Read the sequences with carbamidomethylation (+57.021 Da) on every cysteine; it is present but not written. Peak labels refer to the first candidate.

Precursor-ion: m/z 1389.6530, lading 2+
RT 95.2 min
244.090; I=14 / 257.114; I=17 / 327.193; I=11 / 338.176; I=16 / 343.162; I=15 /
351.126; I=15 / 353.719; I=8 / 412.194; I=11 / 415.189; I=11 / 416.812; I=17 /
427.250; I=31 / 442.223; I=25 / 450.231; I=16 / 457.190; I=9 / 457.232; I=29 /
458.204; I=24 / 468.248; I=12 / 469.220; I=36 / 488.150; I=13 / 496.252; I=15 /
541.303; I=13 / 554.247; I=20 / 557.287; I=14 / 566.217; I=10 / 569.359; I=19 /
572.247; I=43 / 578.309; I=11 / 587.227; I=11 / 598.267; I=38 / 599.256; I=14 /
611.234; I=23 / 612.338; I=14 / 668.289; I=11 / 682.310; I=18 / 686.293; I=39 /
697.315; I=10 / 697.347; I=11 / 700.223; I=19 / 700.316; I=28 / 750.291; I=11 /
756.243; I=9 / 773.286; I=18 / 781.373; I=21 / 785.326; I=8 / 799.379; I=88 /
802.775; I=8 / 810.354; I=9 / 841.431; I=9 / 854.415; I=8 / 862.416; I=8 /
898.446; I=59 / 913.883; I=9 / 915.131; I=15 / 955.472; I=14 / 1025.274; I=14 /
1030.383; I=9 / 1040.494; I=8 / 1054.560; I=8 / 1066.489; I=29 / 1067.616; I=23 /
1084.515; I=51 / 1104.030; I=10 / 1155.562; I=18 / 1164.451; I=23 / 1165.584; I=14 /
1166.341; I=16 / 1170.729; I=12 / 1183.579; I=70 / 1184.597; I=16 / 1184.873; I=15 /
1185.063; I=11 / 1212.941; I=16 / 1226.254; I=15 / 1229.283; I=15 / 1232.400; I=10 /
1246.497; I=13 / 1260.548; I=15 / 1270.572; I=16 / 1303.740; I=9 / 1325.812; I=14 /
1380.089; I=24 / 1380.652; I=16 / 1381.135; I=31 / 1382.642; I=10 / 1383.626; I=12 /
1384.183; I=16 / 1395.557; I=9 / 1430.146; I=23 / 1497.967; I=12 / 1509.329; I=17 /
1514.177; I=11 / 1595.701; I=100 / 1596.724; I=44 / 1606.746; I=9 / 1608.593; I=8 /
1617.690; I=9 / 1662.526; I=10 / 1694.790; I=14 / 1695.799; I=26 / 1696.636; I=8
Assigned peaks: y2 +YR = 338.18, y3 +M = 469.22, y4 +E = 598.27, y5 +V = 697.35, y8 +ETL = 1040.49, y10 +DD = 1270.57, y11 +I = 1383.63, y13 +PD = 1595.70, y14 +V = 1694.79, y20++ = 1104.03, b4 = 457.23, b5 +D = 572.25, b7 +GA = 700.32, b8 +V = 799.38, b9 +V = 898.45, b10 +G = 955.47, b11 +E = 1084.52, b12 +V = 1183.58, b5-H2O = 554.25, b7-H2O = 682.31, b8-H2O = 781.37, b11-H2O = 1066.49, b12-H2O = 1165.58, p-H2O++ = 1380.65, p-NH3++ = 1381.14, int DGA = 244.09, int DGAV = 343.16, y14 isotope = 1695.80
Likeliest peptide: VLDEDGAVVGEVPDIDDETLVEMYR (confident, 99%)
Modifications: none
Molecular formula: C119H188N28O46S
Theoretical neutral mass: 2777.2953 Da
Precursor mass error: -1.4 ppm
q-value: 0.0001
Protein: 2-oxo acid dehydrogenase (pdhA1, I3R8Q6)
Location: 14-38
Species: Haloferax mediterranei

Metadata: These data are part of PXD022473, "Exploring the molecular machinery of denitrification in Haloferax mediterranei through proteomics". Taxonomy: Haloferax mediterranei ATCC 33500. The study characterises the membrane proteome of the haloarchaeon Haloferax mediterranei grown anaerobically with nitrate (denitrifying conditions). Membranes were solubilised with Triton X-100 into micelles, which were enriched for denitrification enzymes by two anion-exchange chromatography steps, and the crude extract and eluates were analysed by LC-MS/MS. Protease for the digest: trypsin. Dissociation method: CID.